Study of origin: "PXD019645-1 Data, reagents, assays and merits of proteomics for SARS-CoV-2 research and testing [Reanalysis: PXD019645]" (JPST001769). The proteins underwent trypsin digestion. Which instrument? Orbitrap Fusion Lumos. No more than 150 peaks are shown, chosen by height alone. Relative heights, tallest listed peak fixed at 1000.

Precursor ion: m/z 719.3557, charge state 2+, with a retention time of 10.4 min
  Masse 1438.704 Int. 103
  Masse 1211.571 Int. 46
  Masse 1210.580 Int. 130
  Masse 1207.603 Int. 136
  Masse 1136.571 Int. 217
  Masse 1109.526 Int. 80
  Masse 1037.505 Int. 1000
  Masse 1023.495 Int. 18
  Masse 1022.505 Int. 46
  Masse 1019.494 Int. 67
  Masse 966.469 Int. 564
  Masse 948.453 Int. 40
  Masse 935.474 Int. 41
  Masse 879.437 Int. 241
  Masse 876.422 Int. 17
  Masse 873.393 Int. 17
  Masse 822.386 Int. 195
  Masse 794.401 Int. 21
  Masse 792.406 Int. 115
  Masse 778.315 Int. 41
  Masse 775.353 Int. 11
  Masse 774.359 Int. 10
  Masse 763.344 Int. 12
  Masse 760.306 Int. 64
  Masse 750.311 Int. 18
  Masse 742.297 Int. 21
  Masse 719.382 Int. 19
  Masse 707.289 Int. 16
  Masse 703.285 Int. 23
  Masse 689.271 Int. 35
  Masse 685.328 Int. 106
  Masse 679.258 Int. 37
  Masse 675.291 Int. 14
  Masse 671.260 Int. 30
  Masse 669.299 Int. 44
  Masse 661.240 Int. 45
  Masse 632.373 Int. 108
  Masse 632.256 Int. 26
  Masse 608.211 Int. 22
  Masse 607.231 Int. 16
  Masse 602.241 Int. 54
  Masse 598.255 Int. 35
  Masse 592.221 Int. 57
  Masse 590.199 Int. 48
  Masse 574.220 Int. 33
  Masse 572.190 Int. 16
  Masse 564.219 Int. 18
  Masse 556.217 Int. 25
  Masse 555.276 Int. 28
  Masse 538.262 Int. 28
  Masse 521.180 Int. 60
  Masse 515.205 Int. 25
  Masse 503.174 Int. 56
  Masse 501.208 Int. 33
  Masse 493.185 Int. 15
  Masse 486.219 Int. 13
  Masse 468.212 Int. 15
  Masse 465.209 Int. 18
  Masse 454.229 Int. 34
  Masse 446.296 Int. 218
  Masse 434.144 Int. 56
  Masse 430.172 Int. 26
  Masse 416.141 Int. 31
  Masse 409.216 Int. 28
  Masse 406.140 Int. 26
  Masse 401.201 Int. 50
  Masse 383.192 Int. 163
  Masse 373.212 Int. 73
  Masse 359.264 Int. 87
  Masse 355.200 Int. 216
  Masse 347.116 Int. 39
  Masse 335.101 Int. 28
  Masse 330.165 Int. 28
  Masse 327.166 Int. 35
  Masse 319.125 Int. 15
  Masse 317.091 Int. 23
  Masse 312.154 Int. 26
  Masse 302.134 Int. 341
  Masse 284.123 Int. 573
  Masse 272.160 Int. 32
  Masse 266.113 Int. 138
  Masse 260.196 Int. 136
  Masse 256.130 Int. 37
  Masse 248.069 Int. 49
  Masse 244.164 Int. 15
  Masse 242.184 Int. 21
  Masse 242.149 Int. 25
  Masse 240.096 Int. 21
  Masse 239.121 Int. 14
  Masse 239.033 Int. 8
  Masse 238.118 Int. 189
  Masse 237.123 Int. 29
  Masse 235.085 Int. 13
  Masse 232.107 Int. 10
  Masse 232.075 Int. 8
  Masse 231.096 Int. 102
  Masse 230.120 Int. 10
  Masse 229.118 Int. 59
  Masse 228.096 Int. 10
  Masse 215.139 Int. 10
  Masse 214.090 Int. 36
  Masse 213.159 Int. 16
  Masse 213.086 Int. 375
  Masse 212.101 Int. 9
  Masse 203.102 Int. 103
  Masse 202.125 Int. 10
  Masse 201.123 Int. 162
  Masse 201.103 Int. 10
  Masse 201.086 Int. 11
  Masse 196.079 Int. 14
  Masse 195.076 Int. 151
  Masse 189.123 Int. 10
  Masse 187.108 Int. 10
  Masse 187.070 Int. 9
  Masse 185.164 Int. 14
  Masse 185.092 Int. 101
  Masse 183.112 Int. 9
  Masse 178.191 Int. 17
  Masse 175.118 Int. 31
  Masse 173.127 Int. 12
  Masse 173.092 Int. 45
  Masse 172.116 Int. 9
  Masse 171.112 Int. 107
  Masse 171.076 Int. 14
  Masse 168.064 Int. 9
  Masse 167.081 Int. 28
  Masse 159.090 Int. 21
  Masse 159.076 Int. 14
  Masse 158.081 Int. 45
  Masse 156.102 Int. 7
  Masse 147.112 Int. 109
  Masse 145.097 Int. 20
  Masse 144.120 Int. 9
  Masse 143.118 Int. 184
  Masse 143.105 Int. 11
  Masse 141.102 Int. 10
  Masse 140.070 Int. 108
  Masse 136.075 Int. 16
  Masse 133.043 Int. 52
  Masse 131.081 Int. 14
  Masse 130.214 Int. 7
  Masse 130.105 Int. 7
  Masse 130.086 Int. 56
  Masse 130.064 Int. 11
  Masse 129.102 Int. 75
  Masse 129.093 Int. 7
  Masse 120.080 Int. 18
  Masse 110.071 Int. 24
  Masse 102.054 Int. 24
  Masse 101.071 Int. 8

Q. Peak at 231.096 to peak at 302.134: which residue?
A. The step is 71.038; alanine (A) has residue mass 71.037 and matches it.

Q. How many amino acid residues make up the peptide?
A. Its length is 13 residues.

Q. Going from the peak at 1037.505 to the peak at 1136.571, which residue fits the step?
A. The two peaks differ by 99.066; this matches valine (V), residue mass 99.068.

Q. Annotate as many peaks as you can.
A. 147.112 y1, 260.196 y2, 359.264 y3, 446.296 y4, 632.373 y5, 792.406 y6, 879.437 y7, 966.469 y8, 1037.505 y9, 1136.571 y10, 1207.603 y11, 231.096 b2, 302.134 b3, 401.201 b4, 129.102 y1-H2O, 130.086 y1-NH3, 242.184 y2-H2O, 948.453 y8-H2O, 1019.494 y9-H2O, 213.086 b2-H2O, 284.123 b3-H2O, 383.192 b4-H2O, 454.229 b5-H2O, 102.054 a1, 203.102 a2, 131.081 int. AS-CO, 143.118 int. AV-CO, 145.097 int. TA-CO, 159.076 int. AS, 171.112 int. AV, 173.092 int. TA, 185.164 int. VL-CO, 187.108 int. SV, 213.159 int. VL, 242.149 int. AVA, 248.069 int. SC(cam), 272.160 int. TAV, 317.091 int. SSC(cam)-H2O, 335.101 int. SSC(cam), 347.116 int. C(cam)W, 406.140 int. ASSC(cam), 521.180 int. SSC(cam)W, 133.043 imm(C(cam)), 159.090 imm(W), 130.105 y1-H2O isotope, 144.120 int. AV-CO isotope, 172.116 int. AV isotope, 214.090 b2-H2O isotope

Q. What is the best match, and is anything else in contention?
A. ETAVASSC(cam)WSVLK (very high, 99%)

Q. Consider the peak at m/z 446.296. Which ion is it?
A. m/z 446.296, ion y4, the last 4 residues (SVLK), charge 1+.

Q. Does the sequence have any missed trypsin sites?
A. None.

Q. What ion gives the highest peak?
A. At m/z 1037.505 the ion is y9, which denotes the last 9 residues (ASSCWSVLK), charge 1+.

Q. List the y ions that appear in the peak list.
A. y1, y2, y3, y4, y5, y6, y7, y8, y9, y10 and y11.